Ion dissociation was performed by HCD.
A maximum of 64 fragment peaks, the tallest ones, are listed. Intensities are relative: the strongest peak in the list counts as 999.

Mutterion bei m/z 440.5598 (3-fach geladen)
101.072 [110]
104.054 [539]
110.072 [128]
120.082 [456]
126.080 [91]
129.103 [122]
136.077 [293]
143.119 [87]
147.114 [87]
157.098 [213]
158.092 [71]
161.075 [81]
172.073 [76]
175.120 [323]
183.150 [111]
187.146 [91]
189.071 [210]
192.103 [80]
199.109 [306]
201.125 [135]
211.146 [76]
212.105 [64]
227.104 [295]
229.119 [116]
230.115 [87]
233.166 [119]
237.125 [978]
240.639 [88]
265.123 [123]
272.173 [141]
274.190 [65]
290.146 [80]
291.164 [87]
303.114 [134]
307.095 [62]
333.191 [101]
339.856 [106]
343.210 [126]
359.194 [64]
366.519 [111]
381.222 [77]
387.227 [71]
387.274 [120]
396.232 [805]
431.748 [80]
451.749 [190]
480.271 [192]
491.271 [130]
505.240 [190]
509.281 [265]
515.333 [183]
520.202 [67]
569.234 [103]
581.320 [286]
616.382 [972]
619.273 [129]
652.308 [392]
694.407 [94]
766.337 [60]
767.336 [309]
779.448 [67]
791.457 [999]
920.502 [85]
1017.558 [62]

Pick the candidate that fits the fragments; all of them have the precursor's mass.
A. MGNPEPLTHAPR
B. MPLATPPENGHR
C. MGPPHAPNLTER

Choice A, MGNPEPLTHAPR.

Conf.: 99%
Interpreted peaks:
175.120 y1+ +R
272.173 y2+ +P
343.210 y3+ +A
480.271 y4+ +H
240.639 y4++
581.320 y5+ +T
291.164 y5++
694.407 y6+ +L
791.457 y7+ +P
396.232 y7++
920.502 y8+ +E
1017.558 y9+ +P
509.281 y9++
339.856 y9+++
189.071 b2+ +MG
303.114 b3+ +N
158.092 y1-NH3+
387.227 y7-H2O++
451.749 y8-H2O++
161.075 a2+
104.054 imm(M)
110.072 imm(H)